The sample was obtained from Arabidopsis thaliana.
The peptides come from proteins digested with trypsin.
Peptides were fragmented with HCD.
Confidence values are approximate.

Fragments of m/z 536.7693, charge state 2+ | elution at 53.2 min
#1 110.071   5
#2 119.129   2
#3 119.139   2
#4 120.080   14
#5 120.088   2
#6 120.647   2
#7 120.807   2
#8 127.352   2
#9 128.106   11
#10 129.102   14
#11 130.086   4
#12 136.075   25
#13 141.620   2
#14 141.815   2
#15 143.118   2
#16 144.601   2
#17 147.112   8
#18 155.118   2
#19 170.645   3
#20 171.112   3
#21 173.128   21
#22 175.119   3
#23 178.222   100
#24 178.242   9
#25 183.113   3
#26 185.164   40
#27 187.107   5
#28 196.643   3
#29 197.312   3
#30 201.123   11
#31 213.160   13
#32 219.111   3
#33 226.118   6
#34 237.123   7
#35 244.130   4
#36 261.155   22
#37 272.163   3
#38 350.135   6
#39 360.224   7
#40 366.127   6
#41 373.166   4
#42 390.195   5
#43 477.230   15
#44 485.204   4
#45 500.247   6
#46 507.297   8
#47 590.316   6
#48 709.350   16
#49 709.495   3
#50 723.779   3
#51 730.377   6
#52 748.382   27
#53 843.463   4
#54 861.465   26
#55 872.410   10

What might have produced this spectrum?
VTYSDFVNK
How sure: very high, 99%
Competing matches: none

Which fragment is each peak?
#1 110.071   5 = n/a
#2 119.129   2 = n/a
#3 119.139   2 = n/a
#4 120.080   14 = imm F
#5 120.088   2 = n/a
#6 120.647   2 = n/a
#7 120.807   2 = n/a
#8 127.352   2 = n/a
#9 128.106   11 = n/a
#10 129.102   14 = y1-H2O
#11 130.086   4 = y1-NH3
#12 136.075   25 = imm Y
#13 141.620   2 = n/a
#14 141.815   2 = n/a
#15 143.118   2 = n/a
#16 144.601   2 = n/a
#17 147.112   8 = y1
#18 155.118   2 = n/a
#19 170.645   3 = n/a
#20 171.112   3 = n/a
#21 173.128   21 = a2
#22 175.119   3 = n/a
#23 178.222   100 = n/a
#24 178.242   9 = n/a
#25 183.113   3 = b2-H2O
#26 185.164   40 = n/a
#27 187.107   5 = n/a
#28 196.643   3 = n/a
#29 197.312   3 = n/a
#30 201.123   11 = b2
#31 213.160   13 = n/a
#32 219.111   3 = n/a
#33 226.118   6 = n/a
#34 237.123   7 = n/a
#35 244.130   4 = y2-NH3
#36 261.155   22 = y2
#37 272.163   3 = n/a
#38 350.135   6 = int(SDF)
#39 360.224   7 = y3
#40 366.127   6 = int(YSD)
#41 373.166   4 = n/a
#42 390.195   5 = n/a
#43 477.230   15 = n/a
#44 485.204   4 = n/a
#45 500.247   6 = n/a
#46 507.297   8 = y4
#47 590.316   6 = n/a
#48 709.350   16 = y6
#49 709.495   3 = n/a
#50 723.779   3 = n/a
#51 730.377   6 = n/a
#52 748.382   27 = n/a
#53 843.463   4 = n/a
#54 861.465   26 = n/a
#55 872.410   10 = y7
Apparently also in the isolation window: LVIGTLSQDK [z=2] - 213.160 b2, 390.195 y3, 477.230 y4, 590.316 y5, 748.382 y7, 861.465 y8